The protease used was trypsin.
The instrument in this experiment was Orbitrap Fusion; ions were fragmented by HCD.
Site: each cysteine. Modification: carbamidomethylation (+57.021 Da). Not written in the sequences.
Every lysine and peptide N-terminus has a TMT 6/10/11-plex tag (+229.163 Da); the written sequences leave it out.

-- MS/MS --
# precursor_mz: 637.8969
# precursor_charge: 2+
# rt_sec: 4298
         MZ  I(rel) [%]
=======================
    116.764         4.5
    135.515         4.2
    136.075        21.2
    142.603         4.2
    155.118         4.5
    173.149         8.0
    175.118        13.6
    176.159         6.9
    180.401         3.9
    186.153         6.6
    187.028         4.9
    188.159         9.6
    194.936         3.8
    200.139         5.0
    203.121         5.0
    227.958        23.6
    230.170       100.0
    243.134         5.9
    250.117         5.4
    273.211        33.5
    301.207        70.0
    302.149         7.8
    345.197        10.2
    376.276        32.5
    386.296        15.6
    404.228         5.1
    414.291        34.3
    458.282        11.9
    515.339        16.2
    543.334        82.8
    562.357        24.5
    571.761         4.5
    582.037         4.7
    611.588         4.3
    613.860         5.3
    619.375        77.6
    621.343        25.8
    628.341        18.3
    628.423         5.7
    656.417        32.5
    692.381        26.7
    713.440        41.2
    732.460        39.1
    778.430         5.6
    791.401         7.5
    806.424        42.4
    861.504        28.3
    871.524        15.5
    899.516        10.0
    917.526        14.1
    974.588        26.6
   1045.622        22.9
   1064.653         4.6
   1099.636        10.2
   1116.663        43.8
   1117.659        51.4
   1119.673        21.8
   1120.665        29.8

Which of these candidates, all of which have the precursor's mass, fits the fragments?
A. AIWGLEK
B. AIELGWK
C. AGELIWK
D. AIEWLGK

The answer is B, AIELGWK. How many b and y ions does each candidate match? 6 for A, 12 for B, 6 for C and 8 for D.

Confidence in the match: 0.99
Peak identities: {"230.17": "whole tag", "243.13": "int. IE", "273.21": "a1", "301.21": "b1", "376.28": "y1", "386.30": "a2", "414.29": "b2", "515.34": "a3", "543.33": "b3", "562.36": "y2", "619.38": "y3", "628.42": "a4", "656.42": "b4", "713.44": "b5", "732.46": "y4", "861.50": "y5", "871.52": "a6", "899.52": "b6", "974.59": "y6"}